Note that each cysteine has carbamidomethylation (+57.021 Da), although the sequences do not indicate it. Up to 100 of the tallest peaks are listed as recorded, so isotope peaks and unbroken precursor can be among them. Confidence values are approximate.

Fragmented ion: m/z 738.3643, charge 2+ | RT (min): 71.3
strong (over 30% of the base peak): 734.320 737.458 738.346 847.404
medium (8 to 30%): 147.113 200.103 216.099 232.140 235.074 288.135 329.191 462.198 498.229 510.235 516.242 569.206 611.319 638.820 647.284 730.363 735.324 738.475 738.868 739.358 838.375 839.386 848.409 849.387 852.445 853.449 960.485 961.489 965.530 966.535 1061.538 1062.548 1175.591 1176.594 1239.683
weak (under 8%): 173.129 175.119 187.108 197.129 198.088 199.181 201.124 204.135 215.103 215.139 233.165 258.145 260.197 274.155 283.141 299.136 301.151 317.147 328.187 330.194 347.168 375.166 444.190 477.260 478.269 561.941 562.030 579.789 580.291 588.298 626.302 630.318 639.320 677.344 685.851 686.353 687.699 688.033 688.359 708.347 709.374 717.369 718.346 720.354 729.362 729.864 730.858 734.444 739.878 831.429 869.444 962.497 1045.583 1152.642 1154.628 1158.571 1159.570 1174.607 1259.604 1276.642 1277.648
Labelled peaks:
175.119 y1 +R
232.140 y2 +G
347.168 y3 +D
510.235 y4 +Y
647.284 y5 +H
734.320 y6 +S
847.404 y7 +I
960.485 y8 +I
1061.538 y9 +T
1175.591 y10 +N
588.298 y10++
1276.642 y11 +T
638.820 y11++
688.359 y12++ +V
200.103 b2 +[Carbamyl]-GV
301.151 b3 +T
516.242 b5 +NT
1158.571 y10-NH3
579.789 y10-NH3++
1259.604 y11-NH3
283.141 b3-H2O
498.229 b5-H2O
611.319 b6-H2O
729.362 p-H2O++
173.129 internal VT-CO
197.129 internal TI-H2O
198.088 internal TN-H2O
201.124 internal VT
215.139 internal TI
216.099 internal TN
299.136 internal TNT-H2O
317.147 internal TNT
580.291 y10-NH3++ 13C
639.320 y11++ 13C
729.864 p-H2O++ 13C
730.363 p-H2O++ 13C2
735.324 y6 13C
848.409 y7 13C
961.489 y8 13C
962.497 y8 13C2
1062.548 y9 13C
1159.570 y10-NH3 13C
1176.594 y10 13C
1277.648 y11 13C
Best candidate: [Carbamyl]-GVTNTIISHYDGR (prob. 99%)
Modifications: carbamylation on the N-terminus | Calculated mass: 1474.7165 Da | Matched intensity: 45% | Cleavages seen: 12 of 12 | Source protein: 28S rRNA (cytosine(4447)-C(5))-methyltransferase (NOP2, P46087) | Organism: Homo sapiens | Stretches of unproven order: none

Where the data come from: Species sampled: Homo sapiens. Recorded for this sample: strain: NB4; material: cells; medium: RPMI-1640; method: label-free nanoLC-MS/MS, Q Exactive, Top10 HCD. Peptide fragmentation: HCD.